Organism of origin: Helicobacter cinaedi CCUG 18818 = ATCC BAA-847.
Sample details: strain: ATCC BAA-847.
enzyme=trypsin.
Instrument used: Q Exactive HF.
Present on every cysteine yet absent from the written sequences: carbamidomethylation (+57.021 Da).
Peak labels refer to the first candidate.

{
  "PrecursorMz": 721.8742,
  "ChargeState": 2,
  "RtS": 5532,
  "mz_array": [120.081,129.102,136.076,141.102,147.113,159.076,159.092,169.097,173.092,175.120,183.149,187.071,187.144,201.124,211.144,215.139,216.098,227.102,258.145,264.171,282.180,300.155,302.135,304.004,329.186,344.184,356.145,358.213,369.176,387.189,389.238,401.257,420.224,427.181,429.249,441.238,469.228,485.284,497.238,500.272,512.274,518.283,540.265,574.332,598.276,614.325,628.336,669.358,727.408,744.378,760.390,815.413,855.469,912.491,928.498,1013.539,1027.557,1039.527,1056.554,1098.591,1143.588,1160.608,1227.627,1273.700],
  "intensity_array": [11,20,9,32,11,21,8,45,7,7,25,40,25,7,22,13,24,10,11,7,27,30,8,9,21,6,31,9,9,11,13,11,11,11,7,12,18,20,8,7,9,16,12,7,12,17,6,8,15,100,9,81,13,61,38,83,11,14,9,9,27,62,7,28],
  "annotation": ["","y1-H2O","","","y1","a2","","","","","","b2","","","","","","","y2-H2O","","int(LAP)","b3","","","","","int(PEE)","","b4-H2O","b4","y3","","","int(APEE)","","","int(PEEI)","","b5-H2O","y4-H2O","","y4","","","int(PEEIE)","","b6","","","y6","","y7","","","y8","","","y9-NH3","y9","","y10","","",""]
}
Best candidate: N(+0.98)ALSQLAPEEIEK
Chance of being right: 99%
Also possible: none
Modified residues: deamidation on N1 | Elemental formula: C62H103N15O24 | Monoisotopic mass: 1441.7300 Da | Precursor mass error: +2.6 ppm | Explained intensity: 44% | Cleavages seen: 9 of 12 | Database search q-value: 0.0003 | From protein: Trigger factor (tig, A0AAI8ML35) | Protein positions: 322-334 | Species: Helicobacter cinaedi | Precursor neutral mass: 1441.734 Da | Order not fixed by the main ion series: N1-A2, P8-E9, I11-E12